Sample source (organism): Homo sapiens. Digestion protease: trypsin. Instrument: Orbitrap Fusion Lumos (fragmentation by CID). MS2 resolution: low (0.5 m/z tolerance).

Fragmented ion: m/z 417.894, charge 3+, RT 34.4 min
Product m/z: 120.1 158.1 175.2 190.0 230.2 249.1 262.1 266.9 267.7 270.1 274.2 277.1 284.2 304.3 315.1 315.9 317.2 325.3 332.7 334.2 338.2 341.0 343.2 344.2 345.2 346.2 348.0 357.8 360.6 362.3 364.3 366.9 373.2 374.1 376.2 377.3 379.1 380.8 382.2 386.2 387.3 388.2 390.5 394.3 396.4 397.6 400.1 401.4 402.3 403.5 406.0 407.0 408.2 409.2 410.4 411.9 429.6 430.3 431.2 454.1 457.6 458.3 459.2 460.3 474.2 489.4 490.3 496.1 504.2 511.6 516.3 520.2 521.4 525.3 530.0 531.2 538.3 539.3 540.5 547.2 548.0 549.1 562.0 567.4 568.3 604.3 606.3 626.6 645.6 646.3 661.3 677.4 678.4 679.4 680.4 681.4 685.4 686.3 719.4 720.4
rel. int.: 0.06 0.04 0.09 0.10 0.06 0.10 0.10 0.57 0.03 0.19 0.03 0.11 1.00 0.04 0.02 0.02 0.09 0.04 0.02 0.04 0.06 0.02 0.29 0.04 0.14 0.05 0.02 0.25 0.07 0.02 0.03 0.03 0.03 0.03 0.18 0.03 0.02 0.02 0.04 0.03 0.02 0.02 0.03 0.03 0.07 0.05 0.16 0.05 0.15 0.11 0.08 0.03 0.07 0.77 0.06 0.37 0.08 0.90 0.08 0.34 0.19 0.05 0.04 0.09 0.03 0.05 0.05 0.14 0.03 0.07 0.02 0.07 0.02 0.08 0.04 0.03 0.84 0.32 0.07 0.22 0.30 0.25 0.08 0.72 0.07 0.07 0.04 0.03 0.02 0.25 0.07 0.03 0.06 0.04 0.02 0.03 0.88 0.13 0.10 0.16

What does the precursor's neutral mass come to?
Applying (m/z − 1.00728) × 3 yields 1250.660 Da.

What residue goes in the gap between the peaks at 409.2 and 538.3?
The interval measures 129.1 and matches glutamate (E), residue mass 129.0.

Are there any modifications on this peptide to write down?
Yes. To report: a TMT 6/10/11-plex tag on the N-terminus.

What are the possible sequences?
  [TMT6plex]-SIHFEAYR, 0.99

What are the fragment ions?
120.1 -> imm F; 175.2 -> y1; 284.2 -> b3++; 317.2 -> b1; 338.2 -> y2; 343.2 -> y5++; 357.8 -> b4++; 402.3 -> a2; 409.2 -> y3; 410.4 -> y3 iso1; 430.3 -> b2; 431.2 -> b2 iso1; 538.3 -> y4; 567.4 -> b3; 568.3 -> b3 iso1; 685.4 -> y5; 686.3 -> y5 iso1

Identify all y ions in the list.
y1, y2, y3, y4 and y5.

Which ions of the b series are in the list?
b1, b2, b3 and b4.